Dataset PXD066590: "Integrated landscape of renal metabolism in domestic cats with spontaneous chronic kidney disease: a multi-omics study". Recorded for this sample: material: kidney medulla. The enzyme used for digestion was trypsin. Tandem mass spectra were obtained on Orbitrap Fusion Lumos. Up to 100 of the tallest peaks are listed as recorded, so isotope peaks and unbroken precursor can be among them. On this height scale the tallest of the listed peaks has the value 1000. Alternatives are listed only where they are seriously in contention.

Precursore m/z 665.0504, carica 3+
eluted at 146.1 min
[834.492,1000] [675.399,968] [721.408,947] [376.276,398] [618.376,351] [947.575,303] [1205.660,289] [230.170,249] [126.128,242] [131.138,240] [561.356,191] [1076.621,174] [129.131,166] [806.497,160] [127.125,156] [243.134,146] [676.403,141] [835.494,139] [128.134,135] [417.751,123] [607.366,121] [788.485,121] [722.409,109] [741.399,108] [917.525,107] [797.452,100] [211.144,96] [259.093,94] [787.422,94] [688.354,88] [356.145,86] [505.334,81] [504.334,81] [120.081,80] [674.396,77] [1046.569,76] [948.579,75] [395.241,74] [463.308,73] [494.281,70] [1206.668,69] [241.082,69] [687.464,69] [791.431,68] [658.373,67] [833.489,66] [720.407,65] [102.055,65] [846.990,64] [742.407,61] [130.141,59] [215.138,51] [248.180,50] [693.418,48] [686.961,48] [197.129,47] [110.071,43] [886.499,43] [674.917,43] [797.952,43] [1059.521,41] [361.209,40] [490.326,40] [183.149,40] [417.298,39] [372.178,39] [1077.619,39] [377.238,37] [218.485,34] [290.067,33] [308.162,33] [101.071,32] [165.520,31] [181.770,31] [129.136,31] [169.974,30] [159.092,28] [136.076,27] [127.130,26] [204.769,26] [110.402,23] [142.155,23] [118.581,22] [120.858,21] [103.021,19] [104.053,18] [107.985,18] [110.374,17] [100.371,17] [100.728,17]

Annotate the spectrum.
y(1) +K(tmt) at 376.276 | y(2) +Q at 504.334 | y(3) +G at 561.356 | y(4) +G at 618.376 | y(5) +G at 675.399 | y(6) +I at 788.485 | y(7) +E at 917.525 | y(8) +E at 1046.569 | b(2) +(tmt)-YT at 494.281 | b(3) +L at 607.366 | b(4) +N at 721.408 | b(5) +I at 834.492 | b(6) +L at 947.575 | b(7) +E at 1076.621 | b(8) +E at 1205.660 | y(5)-NH3 at 658.373 | a(4) at 693.418 | a(5) at 806.497 | internal TL-H2O at 197.129 | internal TL at 215.138 | internal EE-H2O at 241.082 | internal LE at 243.134 | internal EE at 259.093 | internal LEE at 372.178 | imm(Q) at 101.071 | imm(E) at 102.055 | imm(Y) at 136.076 | cleaved tag at 230.170 | tag reporter at 126.128 | tag reporter at 127.125 | tag reporter at 127.130 | tag reporter at 128.134 | tag reporter at 129.131 | tag reporter at 129.136 | tag reporter at 130.141 | tag reporter at 131.138 | y(5) isotope at 676.403 | b(4) isotope at 722.409 | b(5) isotope at 835.494 | b(6) isotope at 948.579 | b(7) isotope at 1077.619 | b(8) isotope at 1206.668

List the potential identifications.
(tmt)-YTLNILEEIGGGQK(tmt)
Confidence in the match: 99%
Other candidates: none close

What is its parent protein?
Lymphocyte cytosolic protein 1 (LCP1, A0ABI7ZKA3), residues 626 to 639.

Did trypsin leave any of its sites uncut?
It has none.

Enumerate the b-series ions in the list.
b2, b3, b4, b5, b6, b7 and b8.

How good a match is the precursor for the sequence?
With a calculated m/z of 665.0505, the error comes to -0.2 ppm.